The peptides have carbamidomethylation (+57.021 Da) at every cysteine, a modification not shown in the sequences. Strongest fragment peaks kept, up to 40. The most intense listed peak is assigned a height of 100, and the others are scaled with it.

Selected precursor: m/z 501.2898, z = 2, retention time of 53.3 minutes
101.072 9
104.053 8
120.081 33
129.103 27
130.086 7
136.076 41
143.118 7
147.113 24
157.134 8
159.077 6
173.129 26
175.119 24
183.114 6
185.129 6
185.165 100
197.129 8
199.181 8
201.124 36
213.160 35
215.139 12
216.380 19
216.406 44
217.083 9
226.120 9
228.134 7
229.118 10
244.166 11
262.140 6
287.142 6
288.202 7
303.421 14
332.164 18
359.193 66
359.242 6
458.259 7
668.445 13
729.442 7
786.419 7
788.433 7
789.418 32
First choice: IVSIMVPDK, almost certain, 99%
Precursor mass error: +2.3 ppm
Matched intensity: 45%
Cleavages seen: 5 of 8
Observed mass: 1000.565 Da
What each peak is:
147.113: y1
262.140: y2
359.193: y3
458.259: y4
789.418: y7
213.160: b2
129.103: y1-H2O
130.086: y1-NH3
185.165: a2
332.164: int(SIM)
104.053: imm M

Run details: Protease for the digest: trypsin. Peptide fragmentation: HCD.